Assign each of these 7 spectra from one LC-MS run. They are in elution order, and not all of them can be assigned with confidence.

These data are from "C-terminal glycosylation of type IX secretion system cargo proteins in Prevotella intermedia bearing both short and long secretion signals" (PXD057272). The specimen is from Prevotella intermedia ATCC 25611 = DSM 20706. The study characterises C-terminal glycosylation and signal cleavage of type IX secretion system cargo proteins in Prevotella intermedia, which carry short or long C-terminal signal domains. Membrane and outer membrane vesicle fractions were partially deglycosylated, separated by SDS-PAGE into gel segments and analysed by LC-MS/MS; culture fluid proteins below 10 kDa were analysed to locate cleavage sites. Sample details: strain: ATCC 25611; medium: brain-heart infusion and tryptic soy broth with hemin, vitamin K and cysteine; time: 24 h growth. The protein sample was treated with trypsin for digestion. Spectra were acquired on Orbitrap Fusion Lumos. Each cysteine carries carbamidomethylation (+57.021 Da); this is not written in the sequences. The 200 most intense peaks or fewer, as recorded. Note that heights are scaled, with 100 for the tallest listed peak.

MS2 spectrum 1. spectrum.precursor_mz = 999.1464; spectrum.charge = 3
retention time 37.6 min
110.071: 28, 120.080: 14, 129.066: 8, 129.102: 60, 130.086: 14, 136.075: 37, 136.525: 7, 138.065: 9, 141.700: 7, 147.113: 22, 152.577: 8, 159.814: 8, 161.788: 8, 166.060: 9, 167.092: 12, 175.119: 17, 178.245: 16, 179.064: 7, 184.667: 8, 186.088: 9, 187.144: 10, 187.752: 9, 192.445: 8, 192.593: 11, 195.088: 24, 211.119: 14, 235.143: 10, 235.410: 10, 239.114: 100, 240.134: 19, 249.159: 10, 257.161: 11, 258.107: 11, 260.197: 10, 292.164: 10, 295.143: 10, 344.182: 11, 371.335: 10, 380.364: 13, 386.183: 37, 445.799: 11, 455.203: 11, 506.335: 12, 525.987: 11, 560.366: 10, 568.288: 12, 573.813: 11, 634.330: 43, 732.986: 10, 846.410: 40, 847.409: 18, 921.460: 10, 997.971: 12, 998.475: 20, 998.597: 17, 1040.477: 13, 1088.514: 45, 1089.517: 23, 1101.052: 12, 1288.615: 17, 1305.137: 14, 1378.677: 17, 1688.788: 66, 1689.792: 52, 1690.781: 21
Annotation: 175.119 y1; 634.330 y5; 846.410 y7; 1088.514 y10; 1288.615 y12; 1688.788 y16; 1305.137 y24++; 1378.677 y25++; 239.114 b2; 386.183 b3; 344.182 b6++; 455.203 b4-H2O; 568.288 b5-H2O; 211.119 a2; 129.066 int GA; 186.088 int AN; 257.161 int QK; 258.107 int EQ; 110.071 immonium H; 120.080 immonium F; 847.409 y7 iso1; 1089.517 y10 iso1; 1689.792 y16 iso1; 1690.781 y16 iso2
Peptide: THFSITFSEQKPSTDTVGANPDNTPFR at M+1
Assignment confidence: probable
Modifications: none
Residues the ladder does not order: T1-H2, S4-T6, F7-K11, P12-D15, T16-V17, G18-N20, P21-D22, N23-F26

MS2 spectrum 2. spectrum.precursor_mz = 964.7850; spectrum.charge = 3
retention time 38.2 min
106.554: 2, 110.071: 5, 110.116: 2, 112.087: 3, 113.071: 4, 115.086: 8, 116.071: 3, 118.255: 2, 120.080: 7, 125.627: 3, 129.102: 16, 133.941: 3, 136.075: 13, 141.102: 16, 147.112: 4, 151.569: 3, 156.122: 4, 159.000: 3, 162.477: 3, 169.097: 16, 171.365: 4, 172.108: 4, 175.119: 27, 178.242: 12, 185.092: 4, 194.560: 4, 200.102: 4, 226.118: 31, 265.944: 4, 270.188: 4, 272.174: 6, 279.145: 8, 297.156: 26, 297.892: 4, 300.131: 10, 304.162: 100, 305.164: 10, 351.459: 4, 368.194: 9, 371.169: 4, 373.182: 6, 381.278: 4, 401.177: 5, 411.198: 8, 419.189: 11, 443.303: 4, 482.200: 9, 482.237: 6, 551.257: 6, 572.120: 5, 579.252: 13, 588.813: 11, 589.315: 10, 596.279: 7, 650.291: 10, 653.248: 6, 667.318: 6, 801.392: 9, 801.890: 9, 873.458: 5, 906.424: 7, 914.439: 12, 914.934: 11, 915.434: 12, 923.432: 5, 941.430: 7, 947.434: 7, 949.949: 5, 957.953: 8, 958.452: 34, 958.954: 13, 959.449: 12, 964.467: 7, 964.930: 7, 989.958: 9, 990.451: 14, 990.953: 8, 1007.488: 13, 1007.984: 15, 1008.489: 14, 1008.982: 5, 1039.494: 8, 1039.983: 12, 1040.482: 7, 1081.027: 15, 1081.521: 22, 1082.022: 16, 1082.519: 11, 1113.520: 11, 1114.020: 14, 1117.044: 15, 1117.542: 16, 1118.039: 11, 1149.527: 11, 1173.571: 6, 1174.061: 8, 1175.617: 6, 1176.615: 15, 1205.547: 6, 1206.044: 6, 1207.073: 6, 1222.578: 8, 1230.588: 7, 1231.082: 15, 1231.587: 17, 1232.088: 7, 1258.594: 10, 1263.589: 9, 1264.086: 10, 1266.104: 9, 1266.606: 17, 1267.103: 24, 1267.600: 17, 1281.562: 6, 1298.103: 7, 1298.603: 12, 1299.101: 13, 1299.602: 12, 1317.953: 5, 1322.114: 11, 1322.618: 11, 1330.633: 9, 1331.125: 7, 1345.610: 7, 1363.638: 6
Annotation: 175.119 y1; 304.162 y2; 419.189 y3; 1176.615 y9; 588.813 y9++; 990.451 y16++; 1039.983 y17++; 1113.520 y18++; 169.097 b2; 297.156 b3; 368.194 b4; 482.237 b5; 596.279 b6; 667.318 b7; 401.177 y3-H2O; 958.452 y16-CH4SO++; 1007.984 y17-CH4SO++; 1081.521 y18-CH4SO++; 279.145 b3-H2O; 579.252 b6-NH3; 650.291 b7-NH3; 141.102 a2; 300.131 int ANN; 371.169 int ANNA; 411.198 int PQAN; 112.087 immonium R-NH3; 120.080 immonium F; 305.164 y2 iso1; 589.315 y9++ iso1; 958.954 y16-CH4SO++ iso1; 959.449 y16-CH4SO++ iso2; 990.953 y16++ iso1; 1008.489 y17-CH4SO++ iso1; 1040.482 y17++ iso1; 1082.022 y18-CH4SO++ iso1; 1082.519 y18-CH4SO++ iso2; 1114.020 y18++ iso1
Peptide: APQANNAFVSPEM(+15.99)NNDFVQNLRN(+0.98)ER
Assignment confidence: probable
Modifications: oxidation on M13 and deamidation on N23
Protein match: TonB-dependent receptor (CTM53_00360, A0AAJ3VD87)
Residues the ladder does not order: A1-P2, S10-D16, F17-R22

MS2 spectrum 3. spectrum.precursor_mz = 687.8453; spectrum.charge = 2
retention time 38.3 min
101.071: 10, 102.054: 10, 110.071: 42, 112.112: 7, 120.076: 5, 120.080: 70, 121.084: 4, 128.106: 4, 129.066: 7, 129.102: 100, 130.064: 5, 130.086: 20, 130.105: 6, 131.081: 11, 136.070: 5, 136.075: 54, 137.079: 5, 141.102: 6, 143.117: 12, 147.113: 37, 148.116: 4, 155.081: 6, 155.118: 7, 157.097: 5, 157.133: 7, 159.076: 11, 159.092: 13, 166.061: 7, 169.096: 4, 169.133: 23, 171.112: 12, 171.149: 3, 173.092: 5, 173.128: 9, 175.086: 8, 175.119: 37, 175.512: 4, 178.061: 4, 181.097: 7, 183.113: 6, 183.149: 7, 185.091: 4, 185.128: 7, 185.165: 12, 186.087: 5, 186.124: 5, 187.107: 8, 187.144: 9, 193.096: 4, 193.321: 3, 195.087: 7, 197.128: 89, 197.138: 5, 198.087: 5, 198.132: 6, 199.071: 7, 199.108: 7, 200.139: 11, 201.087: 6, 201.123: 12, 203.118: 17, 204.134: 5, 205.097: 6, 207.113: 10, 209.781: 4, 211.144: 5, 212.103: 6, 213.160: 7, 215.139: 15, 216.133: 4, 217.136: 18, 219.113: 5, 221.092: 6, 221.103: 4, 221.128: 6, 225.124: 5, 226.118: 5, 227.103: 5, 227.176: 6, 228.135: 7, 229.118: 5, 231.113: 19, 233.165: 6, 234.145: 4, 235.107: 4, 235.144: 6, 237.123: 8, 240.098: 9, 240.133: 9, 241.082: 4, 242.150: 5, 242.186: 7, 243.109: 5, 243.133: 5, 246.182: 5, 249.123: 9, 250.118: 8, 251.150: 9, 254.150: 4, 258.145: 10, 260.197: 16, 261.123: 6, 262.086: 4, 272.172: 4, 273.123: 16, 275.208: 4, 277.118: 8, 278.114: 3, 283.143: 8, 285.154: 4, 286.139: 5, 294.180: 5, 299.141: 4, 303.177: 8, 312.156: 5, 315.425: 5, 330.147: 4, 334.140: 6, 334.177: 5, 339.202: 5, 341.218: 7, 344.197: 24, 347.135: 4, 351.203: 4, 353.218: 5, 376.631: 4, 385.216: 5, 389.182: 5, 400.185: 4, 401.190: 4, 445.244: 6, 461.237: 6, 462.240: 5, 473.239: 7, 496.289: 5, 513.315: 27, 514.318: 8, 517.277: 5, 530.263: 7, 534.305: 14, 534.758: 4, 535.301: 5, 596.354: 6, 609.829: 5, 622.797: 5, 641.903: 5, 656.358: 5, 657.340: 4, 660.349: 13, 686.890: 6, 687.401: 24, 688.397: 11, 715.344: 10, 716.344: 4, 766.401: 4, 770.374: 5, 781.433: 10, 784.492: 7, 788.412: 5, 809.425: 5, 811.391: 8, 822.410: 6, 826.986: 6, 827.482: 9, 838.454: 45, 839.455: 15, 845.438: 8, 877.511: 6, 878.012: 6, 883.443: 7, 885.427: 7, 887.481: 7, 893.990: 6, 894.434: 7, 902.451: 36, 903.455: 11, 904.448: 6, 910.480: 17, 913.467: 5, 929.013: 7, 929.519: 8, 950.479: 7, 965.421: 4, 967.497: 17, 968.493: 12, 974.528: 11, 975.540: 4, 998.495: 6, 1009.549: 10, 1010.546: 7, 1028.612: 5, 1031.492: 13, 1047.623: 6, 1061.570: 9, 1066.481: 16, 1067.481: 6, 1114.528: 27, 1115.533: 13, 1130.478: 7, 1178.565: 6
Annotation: 175.119 y1; 303.177 y2; 513.315 y4; 660.349 y5; 788.412 y6; 902.451 y8; 1031.492 y9; 1178.565 y10; 197.128 b2; 344.197 b3; 473.239 b4; 530.263 b5; 715.344 b7; 496.289 y4-NH3; 596.354 y5-CH4SO; 781.433 y7-CH4SO; 838.454 y8-CH4SO; 885.427 y8-NH3; 967.497 y9-CH4SO; 112.112 a1; 169.133 a2; 445.244 a4; 243.109 int GGQ; 334.140 int GFE; 339.202 int PLQ; 101.071 immonium Q; 102.054 immonium E; 120.080 immonium F; 121.084 immonium F iso1; 198.132 b2 iso1; 514.318 y4 iso1; 716.344 b7 iso1; 839.455 y8-CH4SO iso1; 903.455 y8 iso1; 968.493 y9-CH4SO iso1
Peptide: (+26.02)-IGFEGGQM(+15.99)PLQR
Assignment confidence: probable
Modifications: an acetaldehyde adduct on the N-terminus and oxidation on M8
Protein match: Large ribosomal subunit protein uL15 (rplO, A0A2M8M884)
Residues the ladder does not order: I1-G2, P9-L10

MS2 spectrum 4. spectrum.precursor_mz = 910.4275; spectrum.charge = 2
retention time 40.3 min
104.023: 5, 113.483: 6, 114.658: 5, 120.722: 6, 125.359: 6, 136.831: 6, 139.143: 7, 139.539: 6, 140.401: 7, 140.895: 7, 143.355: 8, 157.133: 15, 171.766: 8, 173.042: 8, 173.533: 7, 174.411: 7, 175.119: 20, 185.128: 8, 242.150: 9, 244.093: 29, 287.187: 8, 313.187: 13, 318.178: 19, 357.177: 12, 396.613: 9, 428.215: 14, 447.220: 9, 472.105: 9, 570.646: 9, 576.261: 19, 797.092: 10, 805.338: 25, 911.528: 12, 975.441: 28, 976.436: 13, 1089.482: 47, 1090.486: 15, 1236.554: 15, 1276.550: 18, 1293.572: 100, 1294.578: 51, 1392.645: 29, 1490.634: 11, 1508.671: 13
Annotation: 175.119 y1; 318.178 y2; 447.220 y3; 576.261 y4; 805.338 y6; 975.441 y8; 1089.482 y9; 1236.554 y10; 1293.572 y11; 1392.645 y12; 185.128 b2; 313.187 b3; 428.215 b4; 1276.550 y11-NH3; 1490.634 y13-NH3; 157.133 a2; 242.150 int LQ; 244.093 int QD; 357.177 int LQD; 976.436 y8 iso1; 1090.486 y9 iso1; 1294.578 y11 iso1
Peptide: ALQDVGFNGLNDEEE(+14.02)R
Assignment confidence: probable
Runners-up: ALQDVGFNGLNDEE(+14.02)ER (outside chance)
Same sequence; the site is what is uncertain.
Modifications: methylation on E15
Residues the ladder does not order: A1-L2, G9-L10, N11-D12

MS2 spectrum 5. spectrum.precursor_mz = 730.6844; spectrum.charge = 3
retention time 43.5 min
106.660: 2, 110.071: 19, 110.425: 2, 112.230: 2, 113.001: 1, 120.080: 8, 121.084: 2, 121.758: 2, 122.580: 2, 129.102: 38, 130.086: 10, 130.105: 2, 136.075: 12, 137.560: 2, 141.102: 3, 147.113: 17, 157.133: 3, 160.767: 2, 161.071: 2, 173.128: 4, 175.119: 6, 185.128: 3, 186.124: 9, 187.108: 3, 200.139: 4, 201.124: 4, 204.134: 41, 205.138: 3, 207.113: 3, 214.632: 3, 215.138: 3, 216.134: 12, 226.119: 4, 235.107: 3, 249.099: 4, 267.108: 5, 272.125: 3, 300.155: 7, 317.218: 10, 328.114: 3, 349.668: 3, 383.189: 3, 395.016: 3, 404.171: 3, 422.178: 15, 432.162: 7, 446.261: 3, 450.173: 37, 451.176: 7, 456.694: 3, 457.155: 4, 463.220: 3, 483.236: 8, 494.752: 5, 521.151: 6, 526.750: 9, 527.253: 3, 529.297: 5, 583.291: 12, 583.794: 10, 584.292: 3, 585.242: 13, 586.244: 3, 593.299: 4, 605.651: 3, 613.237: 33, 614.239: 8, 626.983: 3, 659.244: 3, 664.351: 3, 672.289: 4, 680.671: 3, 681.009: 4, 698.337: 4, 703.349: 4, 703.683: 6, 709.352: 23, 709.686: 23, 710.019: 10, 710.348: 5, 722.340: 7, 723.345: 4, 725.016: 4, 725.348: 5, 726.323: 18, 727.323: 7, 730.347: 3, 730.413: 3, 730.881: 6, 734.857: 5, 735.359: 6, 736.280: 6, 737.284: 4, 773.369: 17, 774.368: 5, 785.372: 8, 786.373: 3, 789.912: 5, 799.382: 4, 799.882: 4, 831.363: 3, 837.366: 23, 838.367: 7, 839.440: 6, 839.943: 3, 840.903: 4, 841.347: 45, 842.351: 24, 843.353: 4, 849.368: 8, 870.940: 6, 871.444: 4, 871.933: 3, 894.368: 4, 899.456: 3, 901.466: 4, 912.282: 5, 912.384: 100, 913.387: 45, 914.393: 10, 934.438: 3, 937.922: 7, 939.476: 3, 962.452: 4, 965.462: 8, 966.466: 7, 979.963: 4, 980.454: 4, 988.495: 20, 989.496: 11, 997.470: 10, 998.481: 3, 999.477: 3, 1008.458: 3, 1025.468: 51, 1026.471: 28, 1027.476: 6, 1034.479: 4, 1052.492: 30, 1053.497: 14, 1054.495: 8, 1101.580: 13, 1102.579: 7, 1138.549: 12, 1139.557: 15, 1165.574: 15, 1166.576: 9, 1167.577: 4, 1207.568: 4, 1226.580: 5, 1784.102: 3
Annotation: 147.113 y1; 204.134 y2; 317.218 y3; 446.261 y4; 593.299 y5; 722.340 y6; 837.366 y7; 965.462 y8; 483.236 y8++; 1052.492 y9; 526.750 y9++; 1165.574 y10; 583.291 y10++; 870.940 y15++; 939.476 y16++; 450.173 b5; 613.237 b6; 726.323 b7; 841.347 b8; 912.384 b9; 456.694 b9++; 1025.468 b10; 1138.549 b11; 734.857 b14++; 799.382 b15++; 129.102 y1-H2O; 130.086 y1-NH3; 186.124 y2-H2O; 187.108 y2-NH3; 214.632 y4-H2O++; 529.297 y5-CH4SO; 773.369 y7-CH4SO; 901.466 y8-CH4SO; 988.495 y9-CH4SO; 1034.479 y9-H2O; 494.752 y9-CH4SO++; 1101.580 y10-CH4SO; 432.162 b5-H2O; 894.368 b9-H2O; 1207.568 b12-H2O; 422.178 a5; 585.242 a6; 997.470 a10; 709.352 prec-CH4SO+++; 725.016 prec-NH3+++; 157.133 int AI-CO; 173.128 int LS-CO; 185.128 int AI; 201.124 int LS; 216.134 int SK; 300.155 int IDA; 463.220 int YIDA; 521.151 int DEM(+15.99)E; 110.071 immonium H; 136.075 immonium Y; 130.105 y1-H2O iso1; 205.138 y2 iso1; 451.176 b5 iso1; 527.253 y9++ iso1; 583.794 y10++ iso1; 584.292 y10++ iso2; 586.244 a6 iso1; 614.239 b6 iso1; 709.686 prec-CH4SO+++ iso1; 710.019 prec-CH4SO+++ iso2; 710.348 prec-CH4SO+++ iso3; 723.345 y6 iso1; 725.348 prec-NH3+++ iso1; 727.323 b7 iso1; 735.359 b14++ iso1; 774.368 y7-CH4SO iso1; 799.882 b15++ iso1; 838.367 y7 iso1; 842.351 b8 iso1; 843.353 b8 iso2; 871.444 y15++ iso1; 913.387 b9 iso1; 914.393 b9 iso2; 966.466 y8 iso1; 989.496 y9-CH4SO iso1; 998.481 a10 iso1; 999.477 a10 iso2; 1026.471 b10 iso1; 1027.476 b10 iso2; 1053.497 y9 iso1; 1054.495 y9 iso2; 1102.579 y10-CH4SO iso1; 1139.557 b11 iso1; 1166.576 y10 iso1; 1167.577 y10 iso2
Peptide: GN(-17.03)GTHYIDAILSKDEM(+15.99)EIGK
Assignment confidence: favoured

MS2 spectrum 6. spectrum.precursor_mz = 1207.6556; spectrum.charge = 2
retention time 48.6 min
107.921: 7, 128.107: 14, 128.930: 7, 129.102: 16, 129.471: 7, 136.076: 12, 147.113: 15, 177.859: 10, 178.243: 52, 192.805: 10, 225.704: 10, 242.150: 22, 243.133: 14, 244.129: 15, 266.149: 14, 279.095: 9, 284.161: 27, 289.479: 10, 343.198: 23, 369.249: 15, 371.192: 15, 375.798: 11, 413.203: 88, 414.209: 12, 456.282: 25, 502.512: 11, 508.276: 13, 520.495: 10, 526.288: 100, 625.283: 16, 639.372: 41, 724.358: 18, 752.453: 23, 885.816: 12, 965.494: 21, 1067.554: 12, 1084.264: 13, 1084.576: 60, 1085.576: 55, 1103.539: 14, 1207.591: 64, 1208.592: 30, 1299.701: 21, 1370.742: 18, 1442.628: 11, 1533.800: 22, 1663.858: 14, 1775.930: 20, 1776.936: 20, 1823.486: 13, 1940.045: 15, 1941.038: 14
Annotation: 147.113 y1; 1084.576 y10; 1299.701 y12; 1370.742 y13; 1533.800 y14; 1775.930 y16; 284.161 b2; 413.203 b3; 526.288 b4; 639.372 b5; 752.453 b6; 129.102 y1-H2O; 1067.554 y10-NH3; 266.149 b2-H2O; 508.276 b4-H2O; 128.107 a1; 243.133 int EL; 371.192 int QEL; 136.076 immonium Y; 414.209 b3 iso1; 1085.576 y10 iso1; 1776.936 y16 iso1
Peptide: (+42.01)-IQELILEYASKPQQQGTLGQK
Assignment confidence: probable
Modifications: acetylation on the N-terminus
Residues the ladder does not order: I1-Q2, S10-K11, P12-Q20

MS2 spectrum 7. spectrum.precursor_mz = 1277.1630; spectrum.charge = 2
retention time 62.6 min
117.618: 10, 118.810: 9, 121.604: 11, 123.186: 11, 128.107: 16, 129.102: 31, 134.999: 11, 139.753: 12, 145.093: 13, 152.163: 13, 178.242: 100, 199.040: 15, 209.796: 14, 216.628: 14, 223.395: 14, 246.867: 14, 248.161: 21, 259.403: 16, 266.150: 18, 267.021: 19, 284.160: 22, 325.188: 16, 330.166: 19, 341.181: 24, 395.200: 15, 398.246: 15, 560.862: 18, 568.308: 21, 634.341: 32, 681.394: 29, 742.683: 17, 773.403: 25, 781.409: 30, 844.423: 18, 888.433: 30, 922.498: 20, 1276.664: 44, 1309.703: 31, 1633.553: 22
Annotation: 248.161 y2; 634.341 y6; 781.409 y7; 773.403 b7; 888.433 b8; 129.102 y1-H2O
Peptide: KSLSELDDLLESLN(+0.98)LTFGTDITK
Assignment confidence: outside chance
Runners-up: KSLSELDDLLESLNLTFGTDITK at M+1 (outside chance)
A deamidated peptide is hard to tell from a heavier isotope of the unmodified one.